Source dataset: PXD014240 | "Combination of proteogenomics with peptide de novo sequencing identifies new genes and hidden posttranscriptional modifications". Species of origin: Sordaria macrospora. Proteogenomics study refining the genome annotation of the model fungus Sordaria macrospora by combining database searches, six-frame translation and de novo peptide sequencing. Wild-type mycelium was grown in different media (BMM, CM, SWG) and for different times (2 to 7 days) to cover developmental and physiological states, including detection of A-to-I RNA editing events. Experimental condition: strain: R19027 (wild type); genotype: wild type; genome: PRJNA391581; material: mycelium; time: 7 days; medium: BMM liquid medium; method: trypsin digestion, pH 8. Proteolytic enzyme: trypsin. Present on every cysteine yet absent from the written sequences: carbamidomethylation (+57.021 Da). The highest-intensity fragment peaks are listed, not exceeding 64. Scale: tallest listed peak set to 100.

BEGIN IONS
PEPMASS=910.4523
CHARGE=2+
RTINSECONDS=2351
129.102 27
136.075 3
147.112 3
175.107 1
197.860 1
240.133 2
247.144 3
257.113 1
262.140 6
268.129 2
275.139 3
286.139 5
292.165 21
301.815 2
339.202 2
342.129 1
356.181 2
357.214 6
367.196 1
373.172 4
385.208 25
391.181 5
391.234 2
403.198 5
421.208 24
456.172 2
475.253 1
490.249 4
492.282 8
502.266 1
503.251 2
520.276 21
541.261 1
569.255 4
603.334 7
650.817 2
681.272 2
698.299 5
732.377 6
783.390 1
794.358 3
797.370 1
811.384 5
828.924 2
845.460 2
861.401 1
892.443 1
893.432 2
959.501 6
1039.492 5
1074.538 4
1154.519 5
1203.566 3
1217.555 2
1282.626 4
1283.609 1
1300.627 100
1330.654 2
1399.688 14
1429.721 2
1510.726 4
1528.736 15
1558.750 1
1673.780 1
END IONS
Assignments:
ion	m/z
y1 +K	147.112
y2 +D	262.140
y3 +E	391.181
y4 +V	490.249
y5 +L	603.334
y6 +E	732.377
y7 +I	845.460
y8 +N	959.501
y9 +D	1074.538
y10 +E	1203.566
y11 +P	1300.627
y11++	650.817
y12 +V	1399.688
y13 +E	1528.736
y14++ +K	828.924
b2 +YK	292.165
b3 +E	421.208
b4 +V	520.276
b7 +PED	861.401
b10 +NIE	1217.555
b11 +L	1330.654
b12 +V	1429.721
b13 +E	1558.750
b14 +D	1673.780
y1-H2O	129.102
y3-H2O	373.172
y11-H2O	1282.626
y11-NH3	1283.609
y13-H2O	1510.726
b2-NH3	275.139
b3-H2O	403.198
b4-H2O	502.266
b4-NH3	503.251
a4	492.282
internal KEV-H2O	339.202
internal PED	342.129
internal KEV	357.214
internal PEDN	456.172
internal PEDNI	569.255
internal PEDNIE	698.299
imm. Y	136.075
Putative peptide: YKEVPEDNIELVEDK
Estimated confidence: 99%
Not ruled out: none close
Modified residues: none
Elemental formula: C80H126N18O30
Calculated monoisotopic mass: 1818.8887 Da
Precursor mass error: +0.7 ppm
Measured neutral mass: 1818.890 Da
Order taken from the database: none